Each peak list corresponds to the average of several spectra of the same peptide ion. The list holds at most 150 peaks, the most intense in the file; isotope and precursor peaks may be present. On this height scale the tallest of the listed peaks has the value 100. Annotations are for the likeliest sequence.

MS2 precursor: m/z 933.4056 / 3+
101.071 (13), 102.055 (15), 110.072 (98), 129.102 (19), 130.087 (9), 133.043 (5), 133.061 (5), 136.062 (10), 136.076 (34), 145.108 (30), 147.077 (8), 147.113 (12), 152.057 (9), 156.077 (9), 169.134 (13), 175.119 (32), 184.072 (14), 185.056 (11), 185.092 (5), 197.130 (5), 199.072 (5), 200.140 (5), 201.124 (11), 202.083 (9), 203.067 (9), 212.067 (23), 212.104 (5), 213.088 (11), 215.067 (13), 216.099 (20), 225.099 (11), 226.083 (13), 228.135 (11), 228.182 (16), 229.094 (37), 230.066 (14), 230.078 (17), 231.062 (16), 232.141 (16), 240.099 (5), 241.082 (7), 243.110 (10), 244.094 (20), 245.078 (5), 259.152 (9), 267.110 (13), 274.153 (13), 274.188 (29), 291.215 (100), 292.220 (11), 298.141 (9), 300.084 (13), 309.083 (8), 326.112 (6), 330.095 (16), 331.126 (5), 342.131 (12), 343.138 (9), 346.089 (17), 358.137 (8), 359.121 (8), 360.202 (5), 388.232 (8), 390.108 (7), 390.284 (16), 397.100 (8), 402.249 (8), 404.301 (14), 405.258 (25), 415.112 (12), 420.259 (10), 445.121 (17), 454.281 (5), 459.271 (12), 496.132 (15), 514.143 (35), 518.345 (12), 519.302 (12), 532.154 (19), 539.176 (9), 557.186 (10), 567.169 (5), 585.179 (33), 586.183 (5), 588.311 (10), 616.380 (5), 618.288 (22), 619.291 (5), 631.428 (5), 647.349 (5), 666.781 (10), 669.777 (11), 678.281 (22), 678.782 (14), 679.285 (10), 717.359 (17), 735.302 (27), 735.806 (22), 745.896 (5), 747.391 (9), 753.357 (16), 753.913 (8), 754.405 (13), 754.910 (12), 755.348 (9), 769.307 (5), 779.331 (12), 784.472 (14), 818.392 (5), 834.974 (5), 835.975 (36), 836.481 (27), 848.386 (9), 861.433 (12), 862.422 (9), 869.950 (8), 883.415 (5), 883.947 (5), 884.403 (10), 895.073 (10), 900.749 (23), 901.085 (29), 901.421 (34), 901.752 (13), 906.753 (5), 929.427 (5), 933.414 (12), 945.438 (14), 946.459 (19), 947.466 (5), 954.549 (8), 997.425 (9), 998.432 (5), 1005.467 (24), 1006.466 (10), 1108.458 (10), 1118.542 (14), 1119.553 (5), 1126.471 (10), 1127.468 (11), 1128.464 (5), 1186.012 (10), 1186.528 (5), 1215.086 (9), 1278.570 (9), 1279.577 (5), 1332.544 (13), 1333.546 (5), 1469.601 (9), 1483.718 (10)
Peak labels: y1 +R (175.12), y6 (753.36), y8 +ED (997.43), y9 +E (1126.47), b1 +(itraq4)-S (232.14), b5 (647.35), b8 +QDD (1005.47), b9 +I (1118.54), y9-H2O (1108.46), y11-H3PO4 (1332.54), y11-H3PO4^2+ (666.78), y12-H3PO4 (1469.60), y12-H3PO4^2+ (735.30), y14-H3PO4^2+ (848.39), p-H3PO4^3+ (900.75), p^3+ (933.41), internal-QDD (359.12), immonium Q (101.07), immonium E (102.06), immonium H (110.07), immonium Y (136.08), whole tag (145.11), y12-H3PO4^2+ isotope (735.81), p-H3PO4^3+ isotope (901.09), p-H3PO4^3+ 2nd isotope (901.42), p-H3PO4^3+ 3rd isotope (901.75), y8 isotope (998.43), b8 isotope (1006.47), b9 isotope (1119.55), y9 isotope (1127.47), y9 2nd isotope (1128.46), y11-H3PO4 isotope (1333.55)
Match: (itraq4)-SVTSQQDDIIHS(ph)HEEDNYVSDR
Certainty: strong
Other contenders: n/a
PTMs: an iTRAQ 4-plex tag on the N-terminus and phosphorylation on S12
Elemental formula: C109[13C]3H173N33[15N]O48P
Matched intensity: 29%
Backbone bonds with an ion: 8 of 21
Order taken from the database: V2-Q5, Q6-D8, I10-H13, E15-D16, N17-D21

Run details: In terms of species, the sample is from Plasmodium falciparum. Fragmentation by HCD.